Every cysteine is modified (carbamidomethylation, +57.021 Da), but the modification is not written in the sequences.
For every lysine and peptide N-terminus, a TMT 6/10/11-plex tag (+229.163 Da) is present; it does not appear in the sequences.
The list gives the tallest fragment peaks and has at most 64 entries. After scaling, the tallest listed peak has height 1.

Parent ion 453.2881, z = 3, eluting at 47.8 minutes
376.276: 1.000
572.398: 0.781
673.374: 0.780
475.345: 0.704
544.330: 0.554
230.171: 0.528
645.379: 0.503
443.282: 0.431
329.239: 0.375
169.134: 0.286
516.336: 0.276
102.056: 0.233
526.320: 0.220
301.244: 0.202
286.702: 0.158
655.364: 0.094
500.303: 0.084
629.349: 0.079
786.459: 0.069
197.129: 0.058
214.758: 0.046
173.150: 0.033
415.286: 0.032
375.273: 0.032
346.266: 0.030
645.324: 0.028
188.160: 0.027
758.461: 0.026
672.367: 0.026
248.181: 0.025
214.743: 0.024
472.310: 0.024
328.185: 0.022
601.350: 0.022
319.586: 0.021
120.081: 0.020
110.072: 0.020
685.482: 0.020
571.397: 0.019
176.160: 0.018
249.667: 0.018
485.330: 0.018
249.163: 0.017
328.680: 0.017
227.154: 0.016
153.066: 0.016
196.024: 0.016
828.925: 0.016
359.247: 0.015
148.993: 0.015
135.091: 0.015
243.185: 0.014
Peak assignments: 376.28 (y1 +K); 475.35 (y2 +V); 572.40 (y3 +P); 286.70 (y3++); 685.48 (y4 +L); 329.24 (b1 +V); 443.28 (b2 +N); 544.33 (b3 +T); 673.37 (b4 +E); 786.46 (b5 +L); 359.25 (y1-NH3); 526.32 (b3-H2O); 655.36 (b4-H2O); 301.24 (a1); 415.29 (a2); 516.34 (a3); 645.38 (a4); 758.46 (a5); 169.13 (PV-CO internal); 197.13 (PV internal); 102.06 (imm(E)); 230.17 (cleaved tag)
Top hit: VNTELPVK
Confidence: 99%
Modified residues: only the fixed ones
Calculated mass: 1356.8382 Da
Precursor error: +3.1 ppm
Bonds covered: 7 of 7
Source protein: Myomesin-1 (Myom1, Q62234)
Residues: 666-673
Neutral mass: 1356.842 Da
Order not shown by the fragments: none

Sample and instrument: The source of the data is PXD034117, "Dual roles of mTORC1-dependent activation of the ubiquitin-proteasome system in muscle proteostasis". The sample is from Mus musculus. Sample conditions: material: skeletal muscle. Cleavage enzyme: trypsin. MS used: Q Exactive HF.